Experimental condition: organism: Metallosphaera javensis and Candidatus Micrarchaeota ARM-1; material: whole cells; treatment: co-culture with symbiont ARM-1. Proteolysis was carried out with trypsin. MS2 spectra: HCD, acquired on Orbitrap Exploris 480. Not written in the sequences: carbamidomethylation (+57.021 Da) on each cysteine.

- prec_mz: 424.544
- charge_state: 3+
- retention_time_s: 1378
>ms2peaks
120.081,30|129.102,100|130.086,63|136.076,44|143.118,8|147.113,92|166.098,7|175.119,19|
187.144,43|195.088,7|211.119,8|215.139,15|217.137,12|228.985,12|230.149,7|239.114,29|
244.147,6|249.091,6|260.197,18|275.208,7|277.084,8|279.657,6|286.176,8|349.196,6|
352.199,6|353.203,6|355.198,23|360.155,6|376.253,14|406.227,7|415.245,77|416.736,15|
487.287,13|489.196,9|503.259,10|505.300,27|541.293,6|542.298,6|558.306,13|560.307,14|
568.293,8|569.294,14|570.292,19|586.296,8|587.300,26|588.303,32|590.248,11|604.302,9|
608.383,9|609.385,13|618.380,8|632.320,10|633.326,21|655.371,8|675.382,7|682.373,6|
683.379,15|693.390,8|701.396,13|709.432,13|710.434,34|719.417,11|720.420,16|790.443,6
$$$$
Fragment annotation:
y1	147.113
y2	275.208
y3	376.253
y4	505.300
y5	618.380
y6	719.417
b2	277.084
y1-H2O	129.102
y1-NH3	130.086
y4-H2O	487.287
y4-H2O++	244.147
b3-CH4SO	360.155
b4-CH4SO	489.196
b5-CH4SO	590.248
a2	249.091
imm F	120.081
Interpretation: M[Oxidation]EFETIETKK
How sure: confident
Monoisotopic mass: 1270.6115 Da; Matched intensity: 36%; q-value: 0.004; Precursor neutral mass: 1270.610 Da; Order not fixed by the main ion series: M1-E2, F3-E4